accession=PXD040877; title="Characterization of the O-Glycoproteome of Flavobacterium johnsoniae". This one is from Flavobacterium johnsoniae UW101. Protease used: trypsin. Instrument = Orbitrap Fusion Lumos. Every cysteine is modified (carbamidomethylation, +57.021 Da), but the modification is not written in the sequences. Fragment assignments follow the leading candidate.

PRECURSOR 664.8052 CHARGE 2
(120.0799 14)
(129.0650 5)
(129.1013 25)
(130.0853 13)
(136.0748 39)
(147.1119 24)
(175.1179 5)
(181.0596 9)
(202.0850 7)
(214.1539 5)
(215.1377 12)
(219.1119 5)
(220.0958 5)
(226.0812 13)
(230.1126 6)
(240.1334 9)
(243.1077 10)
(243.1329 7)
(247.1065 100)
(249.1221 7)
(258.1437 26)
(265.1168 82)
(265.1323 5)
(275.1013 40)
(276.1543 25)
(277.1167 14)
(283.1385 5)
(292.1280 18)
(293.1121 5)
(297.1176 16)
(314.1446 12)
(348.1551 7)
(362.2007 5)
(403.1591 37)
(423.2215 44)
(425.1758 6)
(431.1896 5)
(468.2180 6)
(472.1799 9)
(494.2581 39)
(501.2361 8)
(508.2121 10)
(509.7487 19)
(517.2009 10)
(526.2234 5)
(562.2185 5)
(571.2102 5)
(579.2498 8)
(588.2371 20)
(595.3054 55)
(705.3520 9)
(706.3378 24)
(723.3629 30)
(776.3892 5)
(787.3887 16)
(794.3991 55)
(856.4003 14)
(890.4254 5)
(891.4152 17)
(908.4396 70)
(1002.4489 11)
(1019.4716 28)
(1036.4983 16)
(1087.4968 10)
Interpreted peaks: y1 +K (147.1119), y2 +E (276.1543), y3 +F (423.2215), y4 +A (494.2581), y5 +T (595.3054), y6 +Q (723.3629), y7 +A (794.3991), y8 +N (908.4396), y9 +Q (1036.4983), b2 +EY (293.1121), y1-H2O (129.1013), y1-NH3 (130.0853), y2-H2O (258.1437), y6-H2O (705.3520), y6-NH3 (706.3378), y7-H2O (776.3892), y8-H2O (890.4254), y8-NH3 (891.4152), y9-NH3 (1019.4716), y9-H2O(2+) (509.7487), b2-H2O (275.1013), b3-H2O (403.1591), b4-H2O (517.2009), b5-H2O (588.2371), a2 (265.1168), internal-AF (219.1119), internal-QT (230.1126), internal-QN (243.1077), internal-FE-CO (249.1221), internal-FE (277.1167), internal-YQ (292.1280), internal-QNA (314.1446), internal-AFE (348.1551), immonium F (120.0799), immonium Y (136.0748)
Top hit: EYQNAQTAFEK
Certainty: near certain, 99%
Calculated mass: 1327.6044 Da
Intensity explained: 72%
Backbone bonds with an ion: 9 of 10
Order not shown by the fragments: E1-Y2